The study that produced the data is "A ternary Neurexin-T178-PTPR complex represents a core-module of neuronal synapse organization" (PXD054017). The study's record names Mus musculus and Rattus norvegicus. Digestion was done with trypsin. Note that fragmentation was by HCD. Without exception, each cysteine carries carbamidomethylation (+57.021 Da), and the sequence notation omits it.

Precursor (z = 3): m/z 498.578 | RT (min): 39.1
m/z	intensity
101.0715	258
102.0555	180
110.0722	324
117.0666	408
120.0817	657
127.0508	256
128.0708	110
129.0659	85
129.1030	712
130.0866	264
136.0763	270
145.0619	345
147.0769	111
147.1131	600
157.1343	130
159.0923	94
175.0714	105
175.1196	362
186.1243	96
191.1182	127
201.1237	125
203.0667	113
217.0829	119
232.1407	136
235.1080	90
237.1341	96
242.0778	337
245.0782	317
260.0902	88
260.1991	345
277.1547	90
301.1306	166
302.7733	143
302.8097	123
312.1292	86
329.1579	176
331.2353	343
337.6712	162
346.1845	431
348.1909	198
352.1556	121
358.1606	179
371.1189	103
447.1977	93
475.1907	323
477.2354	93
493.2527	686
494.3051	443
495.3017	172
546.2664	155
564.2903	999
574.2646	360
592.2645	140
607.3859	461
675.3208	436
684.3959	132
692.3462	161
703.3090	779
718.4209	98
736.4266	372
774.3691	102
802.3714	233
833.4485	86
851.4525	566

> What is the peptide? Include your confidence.
1. SSYHVEVQAFNGR - secure

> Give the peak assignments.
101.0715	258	imm. Q
102.0555	180	imm. E
110.0722	324	imm. H
117.0666	408	n/a
120.0817	657	imm. F
127.0508	256	n/a
128.0708	110	n/a
129.0659	85	n/a
129.1030	712	n/a
130.0866	264	n/a
136.0763	270	imm. Y
145.0619	345	n/a
147.0769	111	a2
147.1131	600	n/a
157.1343	130	n/a
159.0923	94	n/a
175.0714	105	b2
175.1196	362	y1
186.1243	96	n/a
191.1182	127	n/a
201.1237	125	n/a
203.0667	113	n/a
217.0829	119	n/a
232.1407	136	y2
235.1080	90	n/a
237.1341	96	internal HV
242.0778	337	n/a
245.0782	317	n/a
260.0902	88	n/a
260.1991	345	n/a
277.1547	90	n/a
301.1306	166	internal YH
302.7733	143	n/a
302.8097	123	n/a
312.1292	86	n/a
329.1579	176	y3-NH3
331.2353	343	n/a
337.6712	162	n/a
346.1845	431	y3
348.1909	198	n/a
352.1556	121	b6^2
358.1606	179	n/a
371.1189	103	n/a
447.1977	93	a4
475.1907	323	b4
477.2354	93	n/a
493.2527	686	y4
494.3051	443	n/a
495.3017	172	n/a
546.2664	155	a5
564.2903	999	y5
574.2646	360	b5
592.2645	140	n/a
607.3859	461	n/a
675.3208	436	y6-NH3
684.3959	132	n/a
692.3462	161	y6
703.3090	779	b6
718.4209	98	n/a
736.4266	372	n/a
774.3691	102	n/a
802.3714	233	b7
833.4485	86	n/a
851.4525	566	n/a

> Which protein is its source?
Neural cell adhesion molecule L1 (L1cam, P11627, Mus musculus), residues 888 to 900; number of other genes with the same peptide: 2.

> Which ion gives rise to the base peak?
The annotation at m/z 564.2903 is y5, which stands for the last 5 residues (AFNGR), charge 1+.